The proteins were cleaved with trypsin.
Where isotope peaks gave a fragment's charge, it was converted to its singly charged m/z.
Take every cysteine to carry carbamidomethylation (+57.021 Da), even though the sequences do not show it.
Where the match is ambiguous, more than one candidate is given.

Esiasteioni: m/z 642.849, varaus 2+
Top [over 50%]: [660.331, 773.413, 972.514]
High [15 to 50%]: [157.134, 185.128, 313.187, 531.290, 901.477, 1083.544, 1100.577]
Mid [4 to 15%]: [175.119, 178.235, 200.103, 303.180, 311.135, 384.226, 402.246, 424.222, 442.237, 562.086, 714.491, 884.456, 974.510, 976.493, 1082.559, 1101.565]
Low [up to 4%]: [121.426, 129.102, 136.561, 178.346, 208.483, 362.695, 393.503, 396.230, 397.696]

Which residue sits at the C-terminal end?
Arginine, i.e. R.

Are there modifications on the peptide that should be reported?
Negative.

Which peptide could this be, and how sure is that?
ALQAQIEEVQR
Confidence in the match: 99%

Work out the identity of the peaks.
y1 (175.119), y2 (303.180), y3 (402.246), y4 (531.290), y5 (660.331), y6 (773.413), y7 (901.477), y8 (972.514), y9 (1100.577), b2 (185.128), b3 (313.187), b4 (384.226), y7-NH3 (884.456), y7-H2O++ (442.237), y9-H2O (1082.559), y9-NH3 (1083.544), a2 (157.134), internal-QA (200.103)

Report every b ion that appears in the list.
b2, b3 and b4.

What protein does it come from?
SFRICE_002544 (SFRICE_002544, A0A2H1WZ26, Spodoptera frugiperda), residues 363 to 373; number of other genes with the same peptide: 2.

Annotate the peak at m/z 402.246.
That peak, m/z 402.246, is y3: the last 3 residues (VQR), charge 1+.